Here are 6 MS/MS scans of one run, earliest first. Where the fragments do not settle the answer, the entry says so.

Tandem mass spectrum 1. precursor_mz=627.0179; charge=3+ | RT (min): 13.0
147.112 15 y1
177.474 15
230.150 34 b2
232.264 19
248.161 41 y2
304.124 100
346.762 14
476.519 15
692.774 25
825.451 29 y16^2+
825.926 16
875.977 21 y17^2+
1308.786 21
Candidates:
1. KTEAAAPARKPEPNAVTK (0.60)
Observed mass: 1878.032 Da

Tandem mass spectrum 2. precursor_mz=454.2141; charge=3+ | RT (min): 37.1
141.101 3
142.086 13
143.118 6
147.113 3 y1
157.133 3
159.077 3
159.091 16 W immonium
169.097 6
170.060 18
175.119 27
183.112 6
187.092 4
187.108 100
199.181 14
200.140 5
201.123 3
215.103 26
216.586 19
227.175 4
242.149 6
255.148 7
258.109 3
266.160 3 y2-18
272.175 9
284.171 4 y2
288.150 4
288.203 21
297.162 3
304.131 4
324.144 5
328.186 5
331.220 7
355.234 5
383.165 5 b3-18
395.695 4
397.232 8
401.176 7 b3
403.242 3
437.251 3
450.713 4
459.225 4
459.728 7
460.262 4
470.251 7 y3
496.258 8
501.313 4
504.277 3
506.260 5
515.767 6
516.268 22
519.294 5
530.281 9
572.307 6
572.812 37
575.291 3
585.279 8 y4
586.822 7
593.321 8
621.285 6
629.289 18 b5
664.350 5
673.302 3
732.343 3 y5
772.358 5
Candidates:
1. ERDLDFDWHK (0.90)
Monoisotopic mass: 1359.6208 Da; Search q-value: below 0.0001; Observed mass: 1359.620 Da

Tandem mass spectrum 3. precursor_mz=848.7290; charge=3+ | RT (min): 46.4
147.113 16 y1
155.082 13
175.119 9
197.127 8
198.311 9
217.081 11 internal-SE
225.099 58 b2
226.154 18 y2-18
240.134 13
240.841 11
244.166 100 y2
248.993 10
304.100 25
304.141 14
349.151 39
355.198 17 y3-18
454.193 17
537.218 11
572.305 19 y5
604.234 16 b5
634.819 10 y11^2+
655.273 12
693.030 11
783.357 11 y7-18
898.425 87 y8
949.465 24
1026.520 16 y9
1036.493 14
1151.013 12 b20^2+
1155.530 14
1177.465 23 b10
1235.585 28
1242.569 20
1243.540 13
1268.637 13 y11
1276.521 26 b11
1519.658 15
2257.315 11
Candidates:
1. HSSYEDELSEVLEKPNDQAEPK (0.90)
Monoisotopic mass: 2543.1664 Da; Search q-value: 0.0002; Observed mass: 2543.165 Da

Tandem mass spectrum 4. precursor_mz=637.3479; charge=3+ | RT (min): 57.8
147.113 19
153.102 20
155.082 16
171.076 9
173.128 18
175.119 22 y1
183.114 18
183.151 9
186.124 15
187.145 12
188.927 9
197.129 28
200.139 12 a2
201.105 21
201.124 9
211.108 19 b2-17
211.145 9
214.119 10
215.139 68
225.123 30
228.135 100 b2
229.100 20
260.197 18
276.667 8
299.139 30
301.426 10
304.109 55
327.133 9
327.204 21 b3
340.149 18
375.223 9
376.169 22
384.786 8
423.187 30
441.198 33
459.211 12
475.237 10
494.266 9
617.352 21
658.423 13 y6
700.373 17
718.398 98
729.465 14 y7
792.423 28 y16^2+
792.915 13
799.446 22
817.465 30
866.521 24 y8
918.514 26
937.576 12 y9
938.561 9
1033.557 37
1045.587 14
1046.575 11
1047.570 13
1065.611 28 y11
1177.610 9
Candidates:
1. INVASC(cam)SLGAAHASIVLAR (0.90)
Monoisotopic mass: 1909.0204 Da; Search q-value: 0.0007; Observed mass: 1909.022 Da

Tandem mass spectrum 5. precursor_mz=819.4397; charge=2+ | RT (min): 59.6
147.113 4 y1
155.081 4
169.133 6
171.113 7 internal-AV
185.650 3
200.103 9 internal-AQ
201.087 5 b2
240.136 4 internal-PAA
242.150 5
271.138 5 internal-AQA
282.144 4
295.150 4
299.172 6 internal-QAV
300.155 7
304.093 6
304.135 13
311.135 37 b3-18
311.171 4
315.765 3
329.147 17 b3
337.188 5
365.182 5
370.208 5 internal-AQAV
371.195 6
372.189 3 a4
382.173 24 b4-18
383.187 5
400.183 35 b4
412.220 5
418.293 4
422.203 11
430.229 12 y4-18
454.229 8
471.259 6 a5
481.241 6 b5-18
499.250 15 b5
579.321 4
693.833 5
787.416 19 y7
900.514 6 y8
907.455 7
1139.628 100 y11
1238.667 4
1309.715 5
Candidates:
1. EAQAVPAALPELEATK (0.90)
Monoisotopic mass: 1636.8672 Da; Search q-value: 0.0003; Observed mass: 1636.865 Da

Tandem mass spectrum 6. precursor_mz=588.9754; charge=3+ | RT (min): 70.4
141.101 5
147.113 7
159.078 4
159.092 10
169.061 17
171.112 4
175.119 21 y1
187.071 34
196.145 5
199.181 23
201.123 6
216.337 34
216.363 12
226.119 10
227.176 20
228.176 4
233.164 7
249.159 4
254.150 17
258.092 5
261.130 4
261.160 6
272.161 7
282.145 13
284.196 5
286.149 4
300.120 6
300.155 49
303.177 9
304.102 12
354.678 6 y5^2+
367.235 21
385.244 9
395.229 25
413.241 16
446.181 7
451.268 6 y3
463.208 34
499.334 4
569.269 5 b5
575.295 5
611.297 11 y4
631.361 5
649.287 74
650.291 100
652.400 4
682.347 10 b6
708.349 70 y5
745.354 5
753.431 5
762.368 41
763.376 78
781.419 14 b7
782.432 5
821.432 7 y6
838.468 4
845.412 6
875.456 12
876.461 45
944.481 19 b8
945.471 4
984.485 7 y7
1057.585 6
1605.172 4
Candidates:
1. GPREELVYLPC(cam)IYR (0.99)
Monoisotopic mass: 1763.9029 Da; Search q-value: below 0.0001; Observed mass: 1763.904 Da

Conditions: The sample was prepared from Bos taurus. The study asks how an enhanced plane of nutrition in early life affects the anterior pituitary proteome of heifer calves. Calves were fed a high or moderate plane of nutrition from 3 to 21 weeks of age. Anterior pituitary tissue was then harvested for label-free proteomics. enzyme=trypsin. Peptides were fragmented with HCD and the spectra were recorded on Q Exactive HF.